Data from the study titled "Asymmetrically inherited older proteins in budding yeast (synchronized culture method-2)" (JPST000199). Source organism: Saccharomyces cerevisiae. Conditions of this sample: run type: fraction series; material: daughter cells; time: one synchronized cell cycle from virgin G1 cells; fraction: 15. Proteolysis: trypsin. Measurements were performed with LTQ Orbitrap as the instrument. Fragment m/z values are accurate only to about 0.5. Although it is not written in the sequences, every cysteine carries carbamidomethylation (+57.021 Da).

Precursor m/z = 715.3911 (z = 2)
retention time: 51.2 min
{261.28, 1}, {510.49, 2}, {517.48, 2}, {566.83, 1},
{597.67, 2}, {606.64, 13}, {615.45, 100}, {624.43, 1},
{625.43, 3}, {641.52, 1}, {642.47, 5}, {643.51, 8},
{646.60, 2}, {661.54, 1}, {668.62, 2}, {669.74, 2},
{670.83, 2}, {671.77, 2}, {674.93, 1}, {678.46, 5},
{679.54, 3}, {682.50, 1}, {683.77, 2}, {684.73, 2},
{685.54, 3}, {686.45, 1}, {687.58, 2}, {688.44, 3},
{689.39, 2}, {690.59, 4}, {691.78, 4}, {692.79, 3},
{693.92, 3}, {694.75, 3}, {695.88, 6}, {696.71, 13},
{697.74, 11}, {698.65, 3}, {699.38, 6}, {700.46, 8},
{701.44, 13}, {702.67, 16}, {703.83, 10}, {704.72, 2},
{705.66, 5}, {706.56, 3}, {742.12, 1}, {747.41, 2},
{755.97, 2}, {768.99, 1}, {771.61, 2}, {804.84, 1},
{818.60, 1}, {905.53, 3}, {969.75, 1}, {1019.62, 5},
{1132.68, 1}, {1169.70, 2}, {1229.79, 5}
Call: SIPINSATEHLNK[+6.0201]
Certainty: 0.99
Alternatives: nothing close
PTMs: a heavy SILAC label on K13
Precursor mass error: +0.6 ppm
Intensity explained: 41%
Cleavages seen: 4 of 12
Protein match: Resistance to glucose repression protein 1 (REG1, Q00816)
Location: 523-535
Taxon: Saccharomyces cerevisiae
Precursor neutral mass: 1428.768 Da
Labelled peaks:
mz,ion
747.41,y6
905.53,y8
1019.62,y9
1229.79,y11
615.45,y11^2+
606.64,y11-H2O^2+